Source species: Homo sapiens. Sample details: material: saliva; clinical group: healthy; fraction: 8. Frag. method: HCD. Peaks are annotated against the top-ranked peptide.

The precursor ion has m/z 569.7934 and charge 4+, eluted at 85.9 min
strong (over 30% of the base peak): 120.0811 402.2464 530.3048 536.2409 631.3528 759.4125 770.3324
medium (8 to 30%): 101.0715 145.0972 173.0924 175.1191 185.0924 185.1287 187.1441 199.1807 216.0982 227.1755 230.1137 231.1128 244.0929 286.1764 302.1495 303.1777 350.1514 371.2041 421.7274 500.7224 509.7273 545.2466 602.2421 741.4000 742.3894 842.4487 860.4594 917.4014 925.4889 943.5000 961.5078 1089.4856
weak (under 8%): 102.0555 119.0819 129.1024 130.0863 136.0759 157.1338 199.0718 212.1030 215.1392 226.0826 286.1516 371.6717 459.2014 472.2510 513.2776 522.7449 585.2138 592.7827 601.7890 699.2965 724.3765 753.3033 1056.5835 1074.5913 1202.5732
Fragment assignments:
101.0715 Q immonium
102.0555 E immonium
120.0811 F immonium
145.0972 int. TA-CO
157.1338 int. AL-CO
173.0924 int. TA
175.1191 y1
185.1287 int. AL
187.1441 int. LT-CO
199.1807 int. LL-CO
212.1030 int. TQ-H2O
215.1392 int. LT
216.0982 a2
226.0826 b2-H2O
227.1755 int. LL
230.1137 int. TQ
244.0929 b2
286.1516 y2-NH3
286.1764 int. TAL
303.1777 y2
350.1514 b6(2+)
371.2041 y6-H2O(2+)
402.2464 y3
421.7274 y7-H2O(2+)
459.2014 b8(2+)
472.2510 y8-H2O(2+)
500.7224 b9-H2O(2+)
509.7273 b9(2+)
513.2776 y4-NH3
530.3048 y4
536.2409 b10-H2O(2+)
545.2466 b10(2+)
585.2138 b5-NH3
592.7827 b11-H2O(2+)
601.7890 b11(2+)
602.2421 b5
631.3528 y5
699.2965 b6
741.4000 y6-H2O
742.3894 y6-NH3
753.3033 b7-NH3
759.4125 y6
770.3324 b7
842.4487 y7-H2O
860.4594 y7
917.4014 b8
943.5000 y8-H2O
961.5078 y8
1056.5835 y9-H2O
1074.5913 y9
1089.4856 b10
1202.5732 b11
Top hit: NEDKDPAFTALLTTQTQVQR
ID confidence: 99%
Runners-up: n/a
Molecular formula: C97H158N28O35
Calculated mass: 2275.1444 Da
Mass error: +0.0 ppm
Intensity explained: 91%
Bond coverage: 16 of 19
Protein match: Cysteine-rich secretory protein 3 (CRISP3, P54108)
Residues: 21-40
Species: Homo sapiens
Order taken from the database: N1-E2, D3-D5